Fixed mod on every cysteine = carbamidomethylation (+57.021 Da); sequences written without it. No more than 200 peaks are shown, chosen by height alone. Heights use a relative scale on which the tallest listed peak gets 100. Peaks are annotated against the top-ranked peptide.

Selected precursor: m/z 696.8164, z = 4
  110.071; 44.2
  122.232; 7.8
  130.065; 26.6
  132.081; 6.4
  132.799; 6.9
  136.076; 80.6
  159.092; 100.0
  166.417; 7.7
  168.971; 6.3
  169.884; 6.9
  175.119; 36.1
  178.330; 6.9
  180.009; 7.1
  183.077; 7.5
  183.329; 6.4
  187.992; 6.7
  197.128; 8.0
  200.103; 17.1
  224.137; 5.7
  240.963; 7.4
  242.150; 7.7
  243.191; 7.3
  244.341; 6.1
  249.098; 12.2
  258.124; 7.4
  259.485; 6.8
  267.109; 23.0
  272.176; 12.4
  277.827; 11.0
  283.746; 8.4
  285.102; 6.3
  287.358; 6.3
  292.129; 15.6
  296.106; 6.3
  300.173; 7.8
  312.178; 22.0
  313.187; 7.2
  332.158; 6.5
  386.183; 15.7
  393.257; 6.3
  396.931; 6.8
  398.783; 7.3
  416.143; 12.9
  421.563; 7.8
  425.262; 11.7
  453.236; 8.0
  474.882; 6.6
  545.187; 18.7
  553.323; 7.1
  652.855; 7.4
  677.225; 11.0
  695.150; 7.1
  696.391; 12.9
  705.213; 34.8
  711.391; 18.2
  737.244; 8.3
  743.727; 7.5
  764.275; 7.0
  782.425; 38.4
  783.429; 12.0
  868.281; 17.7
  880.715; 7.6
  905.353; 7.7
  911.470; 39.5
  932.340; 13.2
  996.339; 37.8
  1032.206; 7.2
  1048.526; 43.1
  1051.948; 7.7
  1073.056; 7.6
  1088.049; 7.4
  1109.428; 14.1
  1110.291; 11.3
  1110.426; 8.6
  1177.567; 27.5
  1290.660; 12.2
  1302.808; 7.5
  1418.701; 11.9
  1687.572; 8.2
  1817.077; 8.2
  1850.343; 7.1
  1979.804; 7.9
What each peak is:
- y1, 175.119
- y2, 312.178
- y3, 425.262
- y4, 553.323
- y6, 711.391
- y7, 782.425
- y8, 911.470
- y9, 1048.526
- y10, 1177.567
- y11, 1290.660
- y12, 1418.701
- b3, 416.143
- b4, 545.187
- b5, 705.213
- b6, 868.281
- b7, 996.339
- b8, 1109.428
- b7-CH4SO, 932.340
- a5, 677.225
- internal-AQ, 200.103
- internal-QI, 242.150
- internal-HE-H2O, 249.098
- internal-WA, 258.124
- internal-HE, 267.109
- internal-IW-CO, 272.176
- internal-YQ, 292.129
- internal-IW, 300.173
- internal-AQL, 313.187
- internal-WAQ, 386.183
- imm H, 110.071
- imm Y, 136.076
- imm W, 159.092
- y7 isotope, 783.429
- b8 isotope, 1110.426
Peptide candidates: {"M[Oxidation]MHECYQIWAQLEHEAGTQLHR": 0.70, "MM[Oxidation]HECYQIWAQLEHEAGTQLHR": 0.30}
Localization is not certain.
Source protein: Peroxisomal sarcosine oxidase (PIPOX, Q9P0Z9); Residues: 67-88; Protein's organism: Homo sapiens; Neutral mass: 2783.236 Da

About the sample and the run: Species sampled: Homo sapiens. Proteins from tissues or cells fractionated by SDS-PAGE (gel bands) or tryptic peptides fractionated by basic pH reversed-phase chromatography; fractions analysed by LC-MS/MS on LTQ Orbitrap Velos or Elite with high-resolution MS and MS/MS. Sample conditions: clinical group: histologically normal; time: adult; material: liver; extract: basic reversed-phase peptide fractionation; method: basic reversed-phase fractionation, LTQ Orbitrap Elite; fraction: 15. Digestion protease: trypsin. The method of fragmentation was HCD.